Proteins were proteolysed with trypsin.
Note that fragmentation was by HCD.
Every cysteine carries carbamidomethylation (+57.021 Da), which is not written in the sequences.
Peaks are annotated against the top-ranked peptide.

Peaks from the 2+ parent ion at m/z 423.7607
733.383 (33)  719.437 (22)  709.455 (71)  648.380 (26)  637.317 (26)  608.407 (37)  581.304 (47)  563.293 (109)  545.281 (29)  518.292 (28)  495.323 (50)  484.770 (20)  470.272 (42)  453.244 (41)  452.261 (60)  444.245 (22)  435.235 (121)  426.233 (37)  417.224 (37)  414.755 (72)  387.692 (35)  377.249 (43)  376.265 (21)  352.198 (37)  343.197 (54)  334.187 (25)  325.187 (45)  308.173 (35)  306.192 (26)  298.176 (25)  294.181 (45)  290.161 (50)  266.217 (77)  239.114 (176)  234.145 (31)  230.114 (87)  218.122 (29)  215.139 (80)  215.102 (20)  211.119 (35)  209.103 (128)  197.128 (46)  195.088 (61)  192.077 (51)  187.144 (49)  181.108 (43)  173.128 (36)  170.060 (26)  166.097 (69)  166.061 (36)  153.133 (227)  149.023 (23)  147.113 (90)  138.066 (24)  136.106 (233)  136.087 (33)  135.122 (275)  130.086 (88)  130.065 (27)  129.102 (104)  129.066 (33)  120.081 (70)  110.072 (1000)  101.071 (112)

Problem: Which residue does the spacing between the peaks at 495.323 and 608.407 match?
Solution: With a residue mass of 113.084, leucine or isoleucine (L/I) matches the gap of 113.084.

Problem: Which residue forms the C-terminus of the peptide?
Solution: The residue is lysine (K).

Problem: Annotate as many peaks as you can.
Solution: imm Q = 101.071; imm H = 110.072; y1-H2O = 135.122; y1-NH3 = 136.106; y1 = 153.133; int. TL-CO = 187.144; int. TL-H2O = 197.128; a2 = 211.119; int. TL = 215.139; b4-H2O++ = 218.122; int. TQ = 230.114; b2 = 239.114; y2 = 266.217; int. LTQ-H2O = 325.187; b3-H2O = 334.187; int. LTQ = 343.197; b3 = 352.198; y3-H2O = 376.265; y3-NH3 = 377.249; precursor-H2O++ = 414.755; b4-H2O = 435.235; int. TLTQ = 444.245; b4 = 453.244; y4 = 495.323; b5-H2O = 563.293; b5 = 581.304; y5 = 608.407; y6 = 709.455

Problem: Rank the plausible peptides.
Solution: HTLTQIK[+6.0201] (0.99)

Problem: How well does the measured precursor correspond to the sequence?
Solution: Taking 423.7606 as the calculated m/z, the error equals +0.3 ppm.

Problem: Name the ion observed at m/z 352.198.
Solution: m/z 352.198 represents b3, namely the first 3 residues (HTL), charge 1+.